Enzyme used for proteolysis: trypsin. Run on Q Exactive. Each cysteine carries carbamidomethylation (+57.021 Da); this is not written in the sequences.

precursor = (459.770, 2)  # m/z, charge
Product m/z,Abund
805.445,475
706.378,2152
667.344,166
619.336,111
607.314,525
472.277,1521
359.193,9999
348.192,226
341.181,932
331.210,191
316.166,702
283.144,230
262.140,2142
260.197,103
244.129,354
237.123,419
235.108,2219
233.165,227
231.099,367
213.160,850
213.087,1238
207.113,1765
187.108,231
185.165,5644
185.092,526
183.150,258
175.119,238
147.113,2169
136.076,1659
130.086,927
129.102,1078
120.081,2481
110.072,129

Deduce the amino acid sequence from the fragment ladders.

The 2+ precursor at m/z 459.770 corresponds to a neutral mass of 917.525 Da.

Take water plus a proton (19.018) as the start and read the y series from the C-terminus:
y1 147.113: +128.095 = K
y2 262.140: +115.027 = D
y3 359.193: +97.053 = P
y4 472.277: +113.084 = L/I
y6 706.378: +234.101 = a gap that fits A + Y, or F + S, or H + P (order open)
y7 805.445: +99.067 = V
Step from the final y ion to the whole peptide (MH+): 113.09 = L/I

So far the sequence reads LV<234.101>LPDK, with masses in place of the unread parts. Each L may be isoleucine.

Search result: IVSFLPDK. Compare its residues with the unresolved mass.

234.101 Da is SF, whose residues add up to 234.100.
The whole peptide comes to 917.522 Da, against 917.525 measured.

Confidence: high, 99%
Peak identities:
y_3 359.193
a_2 185.165
immonium F 120.081
int(SF) 235.108
y_1 147.113
y_6 706.378
y_2 262.140
int(SF-CO) 207.113
y_4 472.277
int(PD) 213.087
y_1-H2O 129.102
y_3-H2O 341.181
y_1-NH3 130.086
b_2 213.160
int(PD-CO) 185.092
y_7 805.445
y_2-H2O 244.129
int(VS) 187.108
int(SFL) 348.192